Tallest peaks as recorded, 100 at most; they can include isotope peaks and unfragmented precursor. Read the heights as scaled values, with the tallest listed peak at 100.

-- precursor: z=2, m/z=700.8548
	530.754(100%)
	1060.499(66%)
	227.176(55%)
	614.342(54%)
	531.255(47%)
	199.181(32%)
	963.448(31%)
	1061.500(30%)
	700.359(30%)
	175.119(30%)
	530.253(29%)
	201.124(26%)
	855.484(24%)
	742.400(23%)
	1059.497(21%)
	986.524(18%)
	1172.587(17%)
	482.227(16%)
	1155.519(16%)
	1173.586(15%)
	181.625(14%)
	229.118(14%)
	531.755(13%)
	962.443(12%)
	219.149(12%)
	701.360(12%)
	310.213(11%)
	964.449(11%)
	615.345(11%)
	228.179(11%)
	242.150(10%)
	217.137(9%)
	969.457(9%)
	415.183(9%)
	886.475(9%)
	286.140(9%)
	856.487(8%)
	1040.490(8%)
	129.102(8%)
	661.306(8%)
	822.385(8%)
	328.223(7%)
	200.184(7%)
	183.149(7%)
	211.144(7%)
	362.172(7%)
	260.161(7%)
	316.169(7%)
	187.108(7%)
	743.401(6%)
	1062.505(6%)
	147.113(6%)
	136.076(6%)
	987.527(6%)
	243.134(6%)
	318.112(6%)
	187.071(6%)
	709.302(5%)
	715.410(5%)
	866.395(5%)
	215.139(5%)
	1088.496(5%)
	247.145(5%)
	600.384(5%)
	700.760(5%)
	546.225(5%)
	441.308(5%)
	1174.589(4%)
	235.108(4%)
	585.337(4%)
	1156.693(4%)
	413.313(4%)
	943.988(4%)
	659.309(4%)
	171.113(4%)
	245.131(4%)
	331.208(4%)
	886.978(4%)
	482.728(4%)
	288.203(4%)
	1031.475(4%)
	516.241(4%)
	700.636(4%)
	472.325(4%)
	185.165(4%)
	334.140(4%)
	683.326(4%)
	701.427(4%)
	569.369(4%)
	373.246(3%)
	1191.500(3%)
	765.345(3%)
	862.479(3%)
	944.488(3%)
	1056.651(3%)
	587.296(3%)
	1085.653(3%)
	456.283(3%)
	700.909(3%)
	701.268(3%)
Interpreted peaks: 175.119 [y1], 331.208 [y3], 614.342 [y5], 742.400 [y6], 855.484 [y7], 986.524 [y8], 1172.587 [y10], 229.118 [b2], 286.140 [b3], 415.183 [b4], 546.225 [b5], 659.309 [b6], 201.124 [a2], 318.112 [int. GEM], 615.345 [y5 isotope], 743.401 [y6 isotope], 856.487 [y7 isotope], 987.527 [y8 isotope], 1173.586 [y10 isotope], 1174.589 [y10 2nd isotope]
Likeliest peptide: DLGEMLQPWGVR
ID confidence: 0.99
Modifications: none
Monoisotopic mass: 1399.6918 Da
Error: +2.3 ppm
Share of listed intensity explained: 25%
Order taken from the database: D1-L2, P8-W9, G10-V11

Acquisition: organism=Cricetulus griseus. The sample: strain: CHO-K1GS (non-antibody producing); material: cell pellet; medium: CD FortiCHO with 4 mM L-glutamine; treatment: cycloheximide before harvest; dose: 100 µg/ml for 5 min; time: 96 h (exponential phase). Protein cleavage by trypsin. Spectra were recorded on Orbitrap Eclipse using HCD fragmentation.